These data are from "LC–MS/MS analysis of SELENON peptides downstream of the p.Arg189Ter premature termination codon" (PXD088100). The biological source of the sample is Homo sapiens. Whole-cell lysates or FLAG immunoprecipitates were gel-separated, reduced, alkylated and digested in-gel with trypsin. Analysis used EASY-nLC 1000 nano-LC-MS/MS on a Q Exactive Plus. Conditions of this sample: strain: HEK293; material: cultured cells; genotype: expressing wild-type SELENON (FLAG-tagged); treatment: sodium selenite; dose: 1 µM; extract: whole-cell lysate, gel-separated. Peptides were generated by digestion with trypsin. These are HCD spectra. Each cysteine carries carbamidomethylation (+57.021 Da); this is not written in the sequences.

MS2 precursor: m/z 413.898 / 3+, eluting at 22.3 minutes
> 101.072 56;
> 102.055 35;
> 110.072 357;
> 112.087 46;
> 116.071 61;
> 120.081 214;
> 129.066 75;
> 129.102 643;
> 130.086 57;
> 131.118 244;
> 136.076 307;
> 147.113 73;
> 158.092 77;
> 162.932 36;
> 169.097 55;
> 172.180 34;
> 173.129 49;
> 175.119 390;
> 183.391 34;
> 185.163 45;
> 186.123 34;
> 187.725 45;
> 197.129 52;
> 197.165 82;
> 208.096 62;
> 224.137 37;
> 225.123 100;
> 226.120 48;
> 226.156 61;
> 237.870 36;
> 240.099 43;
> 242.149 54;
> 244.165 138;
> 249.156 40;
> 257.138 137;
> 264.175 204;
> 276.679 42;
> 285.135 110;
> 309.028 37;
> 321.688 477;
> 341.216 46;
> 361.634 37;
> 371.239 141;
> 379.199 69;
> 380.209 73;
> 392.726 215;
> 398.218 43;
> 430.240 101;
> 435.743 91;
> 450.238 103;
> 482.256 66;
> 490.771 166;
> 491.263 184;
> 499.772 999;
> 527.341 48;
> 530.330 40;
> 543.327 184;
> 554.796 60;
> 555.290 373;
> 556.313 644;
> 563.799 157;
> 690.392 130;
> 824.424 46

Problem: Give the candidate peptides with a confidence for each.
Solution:
  LQQLDDRPVR (0.99)

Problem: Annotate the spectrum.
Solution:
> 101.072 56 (imm. Q);
> 102.055 35 (unassigned);
> 110.072 357 (unassigned);
> 112.087 46 (imm. R-NH3);
> 116.071 61 (unassigned);
> 120.081 214 (unassigned);
> 129.066 75 (unassigned);
> 129.102 643 (unassigned);
> 130.086 57 (unassigned);
> 131.118 244 (unassigned);
> 136.076 307 (unassigned);
> 147.113 73 (unassigned);
> 158.092 77 (y1-NH3);
> 162.932 36 (unassigned);
> 169.097 55 (unassigned);
> 172.180 34 (unassigned);
> 173.129 49 (unassigned);
> 175.119 390 (y1);
> 183.391 34 (unassigned);
> 185.163 45 (unassigned);
> 186.123 34 (y3^2+);
> 187.725 45 (unassigned);
> 197.129 52 (internal PV);
> 197.165 82 (unassigned);
> 208.096 62 (unassigned);
> 224.137 37 (b2-H2O);
> 225.123 100 (b2-NH3);
> 226.120 48 (unassigned);
> 226.156 61 (unassigned);
> 237.870 36 (unassigned);
> 240.099 43 (unassigned);
> 242.149 54 (b2);
> 244.165 138 (unassigned);
> 249.156 40 (unassigned);
> 257.138 137 (unassigned);
> 264.175 204 (y4^2+);
> 276.679 42 (unassigned);
> 285.135 110 (unassigned);
> 309.028 37 (unassigned);
> 321.688 477 (y5^2+);
> 341.216 46 (unassigned);
> 361.634 37 (unassigned);
> 371.239 141 (y3);
> 379.199 69 (y6^2+);
> 380.209 73 (unassigned);
> 392.726 215 (unassigned);
> 398.218 43 (unassigned);
> 430.240 101 (unassigned);
> 435.743 91 (y7^2+);
> 450.238 103 (unassigned);
> 482.256 66 (unassigned);
> 490.771 166 (y8-H2O^2+);
> 491.263 184 (y8-NH3^2+);
> 499.772 999 (y8^2+);
> 527.341 48 (y4);
> 530.330 40 (unassigned);
> 543.327 184 (unassigned);
> 554.796 60 (y9-H2O^2+);
> 555.290 373 (y9-NH3^2+);
> 556.313 644 (unassigned);
> 563.799 157 (y9^2+);
> 690.392 130 (unassigned);
> 824.424 46 (unassigned)
Likely co-fragmented peptide: HFLPASR (2+), giving 285.135 (b2), 398.218 (b3), 430.240 (y4), 543.327 (y5), 690.392 (y6)